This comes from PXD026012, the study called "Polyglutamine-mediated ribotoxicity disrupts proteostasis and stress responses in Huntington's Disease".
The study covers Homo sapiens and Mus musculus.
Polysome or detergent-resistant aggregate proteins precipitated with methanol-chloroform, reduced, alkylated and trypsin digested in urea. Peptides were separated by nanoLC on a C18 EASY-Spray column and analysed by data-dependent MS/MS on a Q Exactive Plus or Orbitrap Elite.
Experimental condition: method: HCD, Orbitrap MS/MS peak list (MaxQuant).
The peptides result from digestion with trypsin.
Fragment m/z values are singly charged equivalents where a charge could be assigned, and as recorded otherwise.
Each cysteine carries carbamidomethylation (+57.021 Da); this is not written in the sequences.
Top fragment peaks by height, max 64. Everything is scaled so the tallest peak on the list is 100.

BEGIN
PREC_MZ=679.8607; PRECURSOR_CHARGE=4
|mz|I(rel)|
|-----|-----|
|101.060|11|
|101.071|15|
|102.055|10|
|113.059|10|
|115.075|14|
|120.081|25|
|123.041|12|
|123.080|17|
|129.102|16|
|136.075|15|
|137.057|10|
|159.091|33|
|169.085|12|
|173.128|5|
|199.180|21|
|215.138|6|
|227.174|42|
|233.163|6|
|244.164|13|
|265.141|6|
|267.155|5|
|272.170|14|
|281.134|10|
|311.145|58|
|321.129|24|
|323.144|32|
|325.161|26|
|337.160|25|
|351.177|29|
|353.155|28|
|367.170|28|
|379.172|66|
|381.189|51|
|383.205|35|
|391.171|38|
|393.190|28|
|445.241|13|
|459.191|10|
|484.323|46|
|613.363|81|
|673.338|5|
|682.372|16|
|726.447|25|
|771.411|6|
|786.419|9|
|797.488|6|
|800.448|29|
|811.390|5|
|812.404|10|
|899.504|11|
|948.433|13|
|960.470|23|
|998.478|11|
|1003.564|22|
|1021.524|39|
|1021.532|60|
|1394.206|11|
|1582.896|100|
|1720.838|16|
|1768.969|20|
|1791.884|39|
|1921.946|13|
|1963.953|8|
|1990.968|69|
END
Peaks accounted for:
mz,ion
272.17,y(2) +PR
484.32,y(4) +VI
613.36,y(5) +E
726.45,y(6) +L
797.49,y(7) +A
1582.90,y(14)
1768.97,y(15) +W
948.43,b(9)
811.39,b(14)^2
1720.84,b(15) +V
1791.88,b(16) +A
960.47,b(17)^2 +Q
1990.97,b(18) +A
101.07,Imm-Q
102.06,Imm-E
136.08,Imm-Y
159.09,Imm-W
Top candidate: SKAM[Oxidation]TGVEQWPYRAVAQALEVIPR [90%]
Molecular formula: C121H194N34O35S
Calculated mass: 2715.4167 Da
Error: -1.1 ppm
Share of listed intensity explained: 35%
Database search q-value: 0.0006
Residues the ladder does not order: S1-Q9, P11-A14, V21-I22, P23-R24